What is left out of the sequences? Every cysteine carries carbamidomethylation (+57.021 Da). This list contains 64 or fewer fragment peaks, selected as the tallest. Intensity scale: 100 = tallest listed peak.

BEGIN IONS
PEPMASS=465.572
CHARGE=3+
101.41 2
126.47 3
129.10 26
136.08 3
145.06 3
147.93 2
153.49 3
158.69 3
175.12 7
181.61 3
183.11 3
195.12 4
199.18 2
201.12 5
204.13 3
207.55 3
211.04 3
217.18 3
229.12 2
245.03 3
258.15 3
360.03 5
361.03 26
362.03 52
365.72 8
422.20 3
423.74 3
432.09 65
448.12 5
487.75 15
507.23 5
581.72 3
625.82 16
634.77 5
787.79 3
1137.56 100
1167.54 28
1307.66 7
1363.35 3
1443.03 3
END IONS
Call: SGLYEDGVRKDR
Match probability: 0.99
Mods: none
Chemical formula: C58H95N19O21
Calculated monoisotopic mass: 1393.6950 Da
Bond coverage: 6 of 11
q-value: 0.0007
Source protein: 4-hydroxy-3-methylbut-2-en-1-yl diphosphate synthase (flavodoxin) (ispG, P62622)
Protein positions: 327-338
Neutral mass: 1393.694 Da
Residues whose order the peaks leave open: E5-D6, G7-D11
Fragment ions: immonium Y (136.08), b2+ (145.06), y1+ (175.12), b3+ (258.15), y6++ (365.72), y8++ (487.75), y10++ (625.82), y9+ (1137.56), y11+ (1307.66)

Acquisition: In terms of species, the sample is from Escherichia coli. The study asks which proteins localize E. coli mRNAs to the cell poles. Polar transcripts tagged with MS2 binding sites, or an untagged binding-site control, were expressed in a minicell-producing strain. Proteins bound to MS2-GFP were pulled down from purified minicells with anti-GFP and identified by LC-MS/MS. Conditions of this sample: strain: chi1488 (minicell-producing); material: minicells (cell poles); extract: anti-GFP pull-down of MS2-GFP-bound RNA, on-bead tryptic digest. For digestion, trypsin was used. Note that the instrument was Q Exactive Plus. Peaks come from MaxQuant's processed lists, in which most multiply charged fragments are given as 1+.